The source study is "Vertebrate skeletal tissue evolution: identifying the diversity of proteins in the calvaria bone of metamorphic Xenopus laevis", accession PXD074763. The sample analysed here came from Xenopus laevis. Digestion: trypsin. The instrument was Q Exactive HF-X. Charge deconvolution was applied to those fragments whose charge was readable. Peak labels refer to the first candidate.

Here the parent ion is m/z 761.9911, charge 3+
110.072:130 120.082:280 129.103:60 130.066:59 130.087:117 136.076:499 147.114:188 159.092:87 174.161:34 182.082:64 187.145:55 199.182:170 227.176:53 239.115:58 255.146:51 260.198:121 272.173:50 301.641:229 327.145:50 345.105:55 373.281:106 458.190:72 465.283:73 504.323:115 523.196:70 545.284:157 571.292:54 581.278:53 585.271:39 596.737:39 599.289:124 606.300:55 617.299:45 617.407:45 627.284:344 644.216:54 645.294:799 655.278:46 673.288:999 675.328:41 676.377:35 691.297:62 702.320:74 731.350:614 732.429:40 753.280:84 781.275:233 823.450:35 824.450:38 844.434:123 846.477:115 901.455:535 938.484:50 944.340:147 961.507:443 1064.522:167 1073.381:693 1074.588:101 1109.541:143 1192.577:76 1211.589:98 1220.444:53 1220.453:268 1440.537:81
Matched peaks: y2 +PR at 272.173; y4 +SW at 545.284; y6 +GE at 731.350; y7 +I at 844.434; y8 +G at 901.455; y9 +Y at 1064.522; y10 +F at 1211.589; y10++ at 606.300; b5 at 644.216; b6 +H at 781.275; b7 +Y at 944.340; b8 +E at 1073.381; b9 +F at 1220.444; b11 +YG at 1440.537; y2-NH3 at 255.146; a6 at 753.280; int HT at 239.115; imm(H) at 110.072; imm(F) at 120.082; imm(Y) at 136.076; imm(W) at 159.092
Plausible peptides:
* C(pyrocam)FDHTHYEFYGIGESWPR, probability 70%
* anything else, probability 30%
Precursor neutral mass: 2282.951 Da